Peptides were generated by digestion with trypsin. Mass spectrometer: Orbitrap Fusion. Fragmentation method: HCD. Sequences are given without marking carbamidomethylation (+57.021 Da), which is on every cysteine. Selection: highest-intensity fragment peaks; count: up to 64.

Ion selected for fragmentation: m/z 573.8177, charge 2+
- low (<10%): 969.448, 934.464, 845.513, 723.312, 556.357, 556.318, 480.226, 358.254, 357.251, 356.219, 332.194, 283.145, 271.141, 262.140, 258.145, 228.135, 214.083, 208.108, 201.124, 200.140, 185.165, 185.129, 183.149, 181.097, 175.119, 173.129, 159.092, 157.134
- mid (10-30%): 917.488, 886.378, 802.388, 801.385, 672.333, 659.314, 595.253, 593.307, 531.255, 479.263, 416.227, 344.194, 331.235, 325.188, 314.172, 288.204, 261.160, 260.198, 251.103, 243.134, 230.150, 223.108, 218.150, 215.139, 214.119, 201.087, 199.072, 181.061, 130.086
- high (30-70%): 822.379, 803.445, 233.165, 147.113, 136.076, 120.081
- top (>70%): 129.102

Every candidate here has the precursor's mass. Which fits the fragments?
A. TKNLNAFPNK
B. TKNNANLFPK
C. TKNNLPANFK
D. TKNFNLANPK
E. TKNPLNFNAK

E (TKNPLNFNAK). Per candidate, the matched b and y ions number 6 for A, 5 for B, 6 for C, 5 for D and 9 for E.

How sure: 0.99
Labelled peaks: y1-H2O+ (129.102) | y1+ (147.113) | y7+ (803.445) | imm F (120.081) | y2+ (218.150) | b2+ (230.150) | b3+ (344.194) | internal NPL (325.188) | y1-NH3+ (130.086) | y5+ (593.307) | y4+ (479.263) | y8+ (917.488) | y3+ (332.194) | y2-NH3+ (201.124) | y2-H2O+ (200.140)